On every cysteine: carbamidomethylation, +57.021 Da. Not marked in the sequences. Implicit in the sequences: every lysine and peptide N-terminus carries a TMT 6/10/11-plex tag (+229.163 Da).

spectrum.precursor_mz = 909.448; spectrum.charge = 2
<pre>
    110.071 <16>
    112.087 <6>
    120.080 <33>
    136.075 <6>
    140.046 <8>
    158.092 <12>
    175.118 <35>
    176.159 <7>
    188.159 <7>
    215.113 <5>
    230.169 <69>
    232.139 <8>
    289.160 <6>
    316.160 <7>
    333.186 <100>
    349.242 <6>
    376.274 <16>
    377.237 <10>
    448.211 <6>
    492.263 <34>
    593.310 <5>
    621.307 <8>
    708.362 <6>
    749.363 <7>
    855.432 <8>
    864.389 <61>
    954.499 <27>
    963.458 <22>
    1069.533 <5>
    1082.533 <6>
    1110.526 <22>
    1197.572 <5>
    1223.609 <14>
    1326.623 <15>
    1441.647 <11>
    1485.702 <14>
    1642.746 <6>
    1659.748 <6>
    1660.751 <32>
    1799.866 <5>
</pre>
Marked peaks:
175.12,y(1)
232.14,y(2)
333.19,y(3)
448.21,y(4)
708.36,y(6)
855.43,y(7)
954.50,y(8)
1069.53,y(9)
1326.62,y(11)
1441.65,y(12)
377.24,b(1)
492.26,b(2)
621.31,b(3)
749.36,b(4)
864.39,b(5)
963.46,b(6)
1110.53,b(7)
1223.61,b(8)
1485.70,b(10)
158.09,y(1)-NH3
215.11,y(2)-NH3
316.16,y(3)-NH3
349.24,a(1)
593.31,a(3)
1082.53,a(7)
112.09,imm(R-NH3)
120.08,imm(F)
230.17,cleaved tag
Proposed sequence: FDEQDVFLFDTGR
P(correct): 0.99
PTMs: only the fixed ones | Chemical formula: C80[13C]4H121N18[15N]O26 | Calculated monoisotopic mass: 1816.8835 Da | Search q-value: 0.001 | Precursor neutral mass: 1816.881 Da | Specificity: one end was not made by the enzyme

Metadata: Organism of origin: Nematostella vectensis. Conditions of this sample: material: decellularized mesoglea (extracellular matrix). The peptides result from digestion with trypsin. Acquisition was done on Q Exactive.